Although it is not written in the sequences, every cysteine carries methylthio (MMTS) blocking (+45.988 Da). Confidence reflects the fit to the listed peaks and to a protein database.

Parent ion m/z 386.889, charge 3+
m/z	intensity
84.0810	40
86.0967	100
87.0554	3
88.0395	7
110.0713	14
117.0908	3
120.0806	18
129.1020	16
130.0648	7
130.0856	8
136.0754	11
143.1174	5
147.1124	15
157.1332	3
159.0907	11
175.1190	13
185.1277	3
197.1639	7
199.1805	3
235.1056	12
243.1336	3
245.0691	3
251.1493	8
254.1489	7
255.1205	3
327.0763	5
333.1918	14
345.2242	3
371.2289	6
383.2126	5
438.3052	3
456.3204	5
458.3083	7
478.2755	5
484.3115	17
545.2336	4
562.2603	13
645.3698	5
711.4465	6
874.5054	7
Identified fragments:
84.0810  immonium K-17
86.0967  immonium L/I
87.0554  immonium N
88.0395  immonium D
129.1020  y1-18
130.0856  y1-17
147.1124  y1
159.0907  immonium W
243.1336  internal-IE
333.1918  y2
371.2289  b3
456.3204  a4
484.3115  b4
545.2336  y4-17
562.2603  y4
Best match: KIELLNDWK, high, 99%
Mods: none
Elemental formula: C54H87N13O15
Calculated monoisotopic mass: 1157.6445 Da
Explained intensity: 61%
Bonds covered: 5 of 8
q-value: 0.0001
Protein's organism: Saccharomyces cerevisiae
Observed mass: 1157.645 Da
Stretches of unproven order: K1-E3, N6-D7

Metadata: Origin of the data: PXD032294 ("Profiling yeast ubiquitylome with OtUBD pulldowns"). The sample material stems from Saccharomyces cerevisiae. Peptides were produced with trypsin as the protease. Acquisition instrument: Q Exactive.